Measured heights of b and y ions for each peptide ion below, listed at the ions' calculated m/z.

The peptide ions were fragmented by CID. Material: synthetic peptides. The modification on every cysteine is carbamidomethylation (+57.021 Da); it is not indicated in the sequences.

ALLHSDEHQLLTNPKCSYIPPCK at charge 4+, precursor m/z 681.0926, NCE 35
846.414,1000 = y21+++
501.249,850 = y4
808.719,730 = y20+++
637.330,530 = b6
516.249,460 = b9++
763.033,420 = y19+++
572.791,400 = b10++
736.878,380 = b13++
789.394,370 = y13++
606.980,310 = y15+++
648.991,300 = b17+++
845.936,300 = y14++
629.333,280 = b11++
614.333,270 = y5
864.428,250 = y7
1054.515,240 = b18++
732.852,230 = y12++
1024.459,230 = y8
619.981,220 = b16+++
695.680,220 = y17+++
625.307,190 = y10++
734.022,180 = y18+++
909.966,180 = y15++
903.432,140 = b8
1111.057,140 = b19++
785.405,130 = b14++
849.452,130 = b15++
777.396,120 = y6
766.373,110 = b7
452.220,100 = b8++
652.666,100 = y16+++
703.346,100 = b18+++
741.041,90 = b19+++
404.196,80 = y3
435.271,80 = b4
859.086,80 = b22+++
512.733,70 = y8++
566.637,70 = b15+++
453.574,60 = b12+++
564.293,60 = y14+++
251.128,50 = y4++
523.939,50 = b14+++
576.781,50 = y9++
972.983,50 = b17++
1144.575,50 = b10
298.213,40 = b3
526.599,40 = y13+++
773.391,40 = b20+++
805.742,40 = b21+++
929.467,40 = b16++
307.143,30 = y2
522.303,30 = b5
884.109,30 = y22+++
1144.046,30 = y19++
307.670,20 = y5++
383.690,20 = b7++
389.202,20 = y6++
455.221,20 = y11+++
491.588,20 = b13+++
978.495,20 = y16++
1031.490,20 = b9
1043.016,20 = y17++
1472.749,20 = b13
382.196,10 = b10+++
384.856,10 = y9+++
419.891,10 = b11+++
432.718,10 = y7++
1100.530,10 = y18++
1249.607,10 = y10
1257.659,10 = b11
1288.125,10 = b22++

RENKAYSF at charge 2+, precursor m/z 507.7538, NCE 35
416.182,1000 = y3
762.389,680 = b6
253.118,460 = y2
599.326,460 = b5
528.289,390 = b4
381.698,370 = b6++
425.214,250 = b7++
166.086,140 = y1
400.194,110 = b3
615.314,90 = y5
286.151,80 = b2
849.421,40 = b7
729.357,30 = y6
300.167,20 = b5++
487.219,20 = y4
858.399,20 = y7
308.160,10 = y5++
365.182,10 = y6++

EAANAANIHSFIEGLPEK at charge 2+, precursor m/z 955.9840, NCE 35
1156.600,1000 = y10
1538.760,833 = b15
373.208,639 = y3
1019.541,528 = y9
1383.727,389 = y12
855.944,306 = y16++
543.314,278 = y5
892.427,278 = b9
1368.654,278 = b13
1454.764,278 = y13
1269.684,250 = y11
820.426,222 = y15++
1239.612,222 = b12
672.356,194 = y6
932.509,194 = y8
785.440,167 = y7
891.463,167 = y17++
755.368,139 = b8
763.404,111 = y14++
979.459,83 = b10
1126.528,83 = b11
1425.676,83 = b14
486.292,56 = y4
510.274,56 = y9++
692.367,56 = y12++
713.341,56 = b14++
727.886,56 = y13++
1525.801,56 = y14
457.204,28 = b5
528.241,28 = b6
642.284,28 = b7
882.931,28 = b17++

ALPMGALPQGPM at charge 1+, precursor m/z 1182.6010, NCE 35
529.244,1000 = y5
998.480,890 = y10
936.497,350 = b10
654.364,160 = b7
879.476,150 = b9
642.328,90 = y6
1033.550,50 = b11
541.280,40 = b6
770.387,40 = y8
470.243,20 = b5
751.417,20 = b8
901.427,10 = y9

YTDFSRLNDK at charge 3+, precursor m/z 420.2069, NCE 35
497.751,1000 = y8++
548.275,620 = y9++
440.238,100 = y7++
265.118,90 = b2
366.704,20 = y6++
489.267,20 = y4
556.754,20 = b9++

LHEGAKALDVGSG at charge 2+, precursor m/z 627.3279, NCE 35
589.812,1000 = b12++
618.309,830 = y7
1003.505,648 = y11
517.785,545 = b10++
570.786,477 = y12++
874.463,318 = y10
251.150,295 = b2
546.296,295 = b11++
820.468,227 = b8
380.193,205 = b3
935.495,205 = b9
508.251,170 = b5
1034.563,125 = b10
636.346,114 = b6
746.404,102 = y8
468.251,91 = b9++
434.188,80 = y5
547.272,80 = y6
817.441,80 = y9
707.383,68 = b7
319.161,57 = y4
437.214,57 = b4
502.256,45 = y11++
1091.584,45 = b11
220.093,34 = y3
410.737,34 = b8++
437.735,34 = y10++
373.706,23 = y8++
409.224,23 = y9++
354.195,11 = b7++

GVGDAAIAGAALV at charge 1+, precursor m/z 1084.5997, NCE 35
967.521,1000 = b12
854.437,570 = b11
783.400,190 = b10
655.341,90 = b8
584.304,50 = b7
712.362,50 = b9
501.303,20 = y6
614.387,20 = y7
756.461,20 = y9
471.220,10 = b6
928.510,10 = y11

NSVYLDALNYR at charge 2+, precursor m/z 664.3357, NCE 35
1027.521,1000 = y8
751.373,654 = y6
864.457,596 = y7
452.225,577 = y3
636.346,365 = y5
301.151,289 = b3
876.446,269 = b8
565.309,250 = y4
338.182,212 = y2
464.214,192 = b4
577.298,135 = b5
763.362,115 = b7
990.489,115 = b9
607.314,96 = y10++
692.325,96 = b6
1126.589,58 = y9
202.082,38 = b2
514.264,38 = y8++
563.798,38 = y9++
1153.552,38 = b10

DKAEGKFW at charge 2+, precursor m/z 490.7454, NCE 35
433.232,1000 = y7++
737.362,970 = y6
666.325,410 = y5
205.097,370 = y1
352.166,320 = y2
537.282,320 = y4
444.209,280 = b4
629.325,250 = b6
244.129,240 = b2
776.394,220 = b7
315.166,130 = b3
388.701,130 = b7++
480.261,110 = y3
333.666,70 = y5++
369.184,60 = y6++
269.145,20 = y4++
501.230,20 = b5

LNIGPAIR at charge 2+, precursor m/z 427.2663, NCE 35
513.314,1000 = y5
228.134,830 = b2
626.398,800 = y6
456.293,450 = y4
341.218,380 = b3
398.240,190 = b4
313.703,110 = y6++
370.724,100 = y7++
740.441,60 = y7
175.119,50 = y1
288.203,20 = y2
679.414,20 = b7

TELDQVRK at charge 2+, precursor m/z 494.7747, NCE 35
379.730,1000 = y6++
758.452,670 = y6
231.098,540 = b2
530.341,480 = y4
645.368,440 = y5
459.209,190 = b4
402.282,150 = y3
444.251,140 = y7++
842.437,120 = b7
303.214,100 = y2
344.182,60 = b3
265.674,40 = y4++
421.722,40 = b7++
323.188,30 = y5++
147.113,20 = y1
686.336,20 = b6
587.267,10 = b5
887.495,10 = y7

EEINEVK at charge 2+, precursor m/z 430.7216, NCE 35
489.267,1000 = y4
246.181,539 = y2
375.224,410 = y3
602.351,269 = y5
147.113,256 = y1
301.679,154 = y5++
615.262,77 = b5
366.200,51 = y6++
245.137,38 = y4++
259.092,26 = b2
714.330,13 = b6